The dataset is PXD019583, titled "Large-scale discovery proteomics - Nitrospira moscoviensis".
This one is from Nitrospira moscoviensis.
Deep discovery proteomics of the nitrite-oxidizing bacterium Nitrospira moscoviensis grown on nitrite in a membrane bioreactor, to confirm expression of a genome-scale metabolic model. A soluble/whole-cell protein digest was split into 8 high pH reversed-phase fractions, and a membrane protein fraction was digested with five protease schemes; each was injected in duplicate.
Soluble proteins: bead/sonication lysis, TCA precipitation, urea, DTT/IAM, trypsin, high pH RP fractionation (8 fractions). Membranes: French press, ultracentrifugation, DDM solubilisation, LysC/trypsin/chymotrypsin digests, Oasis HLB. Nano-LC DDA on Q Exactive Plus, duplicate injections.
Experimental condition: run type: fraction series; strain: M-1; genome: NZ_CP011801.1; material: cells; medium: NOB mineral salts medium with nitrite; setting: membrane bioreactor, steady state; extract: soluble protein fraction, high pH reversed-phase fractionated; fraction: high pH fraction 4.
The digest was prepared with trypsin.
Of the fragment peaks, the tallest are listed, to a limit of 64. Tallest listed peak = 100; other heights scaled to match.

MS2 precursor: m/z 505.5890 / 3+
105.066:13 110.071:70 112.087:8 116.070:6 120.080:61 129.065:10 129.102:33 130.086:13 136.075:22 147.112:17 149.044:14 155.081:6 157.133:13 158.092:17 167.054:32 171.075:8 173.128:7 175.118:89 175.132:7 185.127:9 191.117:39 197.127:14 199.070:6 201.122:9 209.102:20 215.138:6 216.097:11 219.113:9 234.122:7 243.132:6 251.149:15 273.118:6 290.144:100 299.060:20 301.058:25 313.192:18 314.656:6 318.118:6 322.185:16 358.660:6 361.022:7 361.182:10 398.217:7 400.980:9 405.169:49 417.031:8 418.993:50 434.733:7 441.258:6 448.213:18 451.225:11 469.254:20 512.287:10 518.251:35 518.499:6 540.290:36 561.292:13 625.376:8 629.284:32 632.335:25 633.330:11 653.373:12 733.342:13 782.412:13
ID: AFLHALESQIDDR
Reliability: near certain, 99%
Modified residues: none; Elemental formula: C66H103N19O22; Precursor error: -4.8 ppm; Explained intensity: 61%; Protein match: Indoleamine 2,3-dioxygenase (NITMOv2_0702, A0A0K2G855); Precursor neutral mass: 1513.745 Da
Annotation:
y1 175.118
y2 290.144
y3 405.169
y4 518.251
y6 733.342
b2 219.113
b4 469.254
b5 540.290
b6 653.373
b7 782.412
y1-17 158.092
y2-17 273.118
y5-17 629.284
y5-18^2+ 314.656
y6-17^2+ 358.660
a2 191.117
a4 441.258
a6 625.376
int. AL-28 157.133
int. AL 185.127
int. HA 209.102
int. SQ 216.097
int. LE 243.132
int. LH 251.149
int. LHA 322.185
int. FLH 398.217
int. HALE 451.225
imm H 110.071
imm R-17 112.087
imm F 120.080
Probable co-eluting peptide: ITVQDNVLAISGER (3+, m/z 505.61): b2 215.138, y3 361.182, y4 448.213, y5 561.292, y6 632.335